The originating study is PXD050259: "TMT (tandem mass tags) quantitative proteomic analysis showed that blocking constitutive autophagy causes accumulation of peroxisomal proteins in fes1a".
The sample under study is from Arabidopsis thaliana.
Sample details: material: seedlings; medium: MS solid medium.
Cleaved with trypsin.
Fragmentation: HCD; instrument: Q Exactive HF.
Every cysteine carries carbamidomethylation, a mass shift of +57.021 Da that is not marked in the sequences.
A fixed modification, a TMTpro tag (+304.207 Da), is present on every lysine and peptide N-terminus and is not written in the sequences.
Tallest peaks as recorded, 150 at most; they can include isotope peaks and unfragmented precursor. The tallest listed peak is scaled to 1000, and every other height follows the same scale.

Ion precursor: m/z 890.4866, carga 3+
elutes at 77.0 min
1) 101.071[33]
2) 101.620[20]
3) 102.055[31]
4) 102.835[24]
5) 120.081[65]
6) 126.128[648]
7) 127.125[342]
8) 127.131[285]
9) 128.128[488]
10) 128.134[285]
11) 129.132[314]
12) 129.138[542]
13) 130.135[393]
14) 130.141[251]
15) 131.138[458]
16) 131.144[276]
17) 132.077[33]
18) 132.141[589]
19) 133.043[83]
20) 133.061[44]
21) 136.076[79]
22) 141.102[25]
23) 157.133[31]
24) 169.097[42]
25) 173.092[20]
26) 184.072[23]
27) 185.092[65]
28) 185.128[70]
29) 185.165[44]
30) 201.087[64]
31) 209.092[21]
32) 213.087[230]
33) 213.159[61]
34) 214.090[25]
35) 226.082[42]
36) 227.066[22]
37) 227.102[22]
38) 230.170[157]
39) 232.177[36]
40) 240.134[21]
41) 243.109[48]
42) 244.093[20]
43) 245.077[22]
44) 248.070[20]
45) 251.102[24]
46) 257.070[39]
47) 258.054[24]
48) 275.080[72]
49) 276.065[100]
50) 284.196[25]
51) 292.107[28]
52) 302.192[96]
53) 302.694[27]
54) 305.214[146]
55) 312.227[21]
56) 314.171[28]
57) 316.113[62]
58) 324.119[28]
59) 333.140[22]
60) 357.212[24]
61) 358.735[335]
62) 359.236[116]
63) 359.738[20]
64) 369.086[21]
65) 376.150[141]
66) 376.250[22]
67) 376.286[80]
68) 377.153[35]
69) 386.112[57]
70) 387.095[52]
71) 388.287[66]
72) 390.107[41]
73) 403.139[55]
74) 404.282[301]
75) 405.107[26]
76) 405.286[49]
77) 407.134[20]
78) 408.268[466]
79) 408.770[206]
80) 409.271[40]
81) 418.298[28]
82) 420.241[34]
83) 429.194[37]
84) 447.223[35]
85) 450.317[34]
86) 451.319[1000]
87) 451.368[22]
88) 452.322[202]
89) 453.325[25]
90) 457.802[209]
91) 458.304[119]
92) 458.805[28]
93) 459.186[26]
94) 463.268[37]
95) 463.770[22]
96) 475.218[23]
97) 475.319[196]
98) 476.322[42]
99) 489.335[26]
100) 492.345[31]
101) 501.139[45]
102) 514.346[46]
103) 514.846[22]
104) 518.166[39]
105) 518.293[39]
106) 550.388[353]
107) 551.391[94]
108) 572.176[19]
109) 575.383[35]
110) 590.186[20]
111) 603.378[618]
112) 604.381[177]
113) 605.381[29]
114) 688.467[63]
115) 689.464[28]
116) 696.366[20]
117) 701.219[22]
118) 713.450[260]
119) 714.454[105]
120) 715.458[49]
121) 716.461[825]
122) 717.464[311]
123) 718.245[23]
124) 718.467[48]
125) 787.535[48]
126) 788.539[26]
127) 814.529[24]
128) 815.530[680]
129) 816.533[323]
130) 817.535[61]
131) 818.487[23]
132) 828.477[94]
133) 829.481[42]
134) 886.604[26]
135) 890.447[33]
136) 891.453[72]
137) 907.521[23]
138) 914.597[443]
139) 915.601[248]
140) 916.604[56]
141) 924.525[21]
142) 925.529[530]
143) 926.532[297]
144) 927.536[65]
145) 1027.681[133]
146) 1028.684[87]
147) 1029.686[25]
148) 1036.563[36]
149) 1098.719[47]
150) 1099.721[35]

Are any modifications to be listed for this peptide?
No, none to report.

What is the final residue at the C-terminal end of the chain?
Lysine (K).

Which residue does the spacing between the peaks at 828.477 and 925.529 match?
Measured gap 97.052 versus residue mass 97.053: a match to proline (P).

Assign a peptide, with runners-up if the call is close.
{"VAQLVVLAEDCNQPDYVK": "very high"}

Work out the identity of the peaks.
101.071: Q immonium
102.055: E immonium
126.128: reporter
127.125: reporter
127.131: reporter
128.128: reporter
128.134: reporter
129.132: reporter
129.138: reporter
130.135: reporter
130.141: reporter
131.138: reporter
131.144: reporter
132.141: reporter
133.043: C(cam) immonium
136.076: Y immonium
157.133: internal-LA-CO
173.092: internal-AE-CO
185.092: internal-PD-CO
185.128: internal-LA
185.165: internal-LV-CO
201.087: internal-AE
213.087: internal-PD
213.159: internal-LV
214.090: internal-PD isotope
227.066: internal-ED-H2O
243.109: internal-NQ
245.077: internal-ED
248.070: internal-DC-CO
275.080: internal-CN
276.065: internal-DC
284.196: internal-VLA
305.214: whole tag
312.227: internal-LVV
314.171: internal-LAE
316.113: internal-AED
376.150: internal-PDY
376.286: a1
377.153: internal-PDY isotope
387.095: internal-EDC-H2O
390.107: internal-DCN
403.139: internal-CNQ
404.282: b1
405.107: internal-EDC
405.286: b1 isotope
429.194: internal-LAED
451.319: y1
452.322: y1 isotope
453.325: y1 2nd isotope
463.268: y5++
463.770: y5++ isotope
475.218: internal-PDYV
475.319: b2
476.322: b2 isotope
518.166: internal-DCNQ
518.293: y6-H2O++
550.388: y2
551.391: y2 isotope
575.383: a3
603.378: b3
604.381: b3 isotope
605.381: b3 2nd isotope
688.467: a4
689.464: a4 isotope
713.450: y3
714.454: y3 isotope
715.458: y3 2nd isotope
716.461: b4
717.464: b4 isotope
718.467: b4 2nd isotope
787.535: a5
788.539: a5 isotope
815.530: b5
816.533: b5 isotope
817.535: b5 2nd isotope
828.477: y4
829.481: y4 isotope
886.604: a6
907.521: y5-H2O
914.597: b6
915.601: b6 isotope
916.604: b6 2nd isotope
925.529: y5
926.532: y5 isotope
927.536: y5 2nd isotope
1027.681: b7
1028.684: b7 isotope
1029.686: b7 2nd isotope
1036.563: y6-NH3
1098.719: b8
1099.721: b8 isotope

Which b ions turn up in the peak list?
b1, b2, b3, b4, b5, b6, b7 and b8.

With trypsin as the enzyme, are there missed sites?
None.

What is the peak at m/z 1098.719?
m/z 1098.719 is b8: the first 8 residues (VAQLVVLA), charge 1+.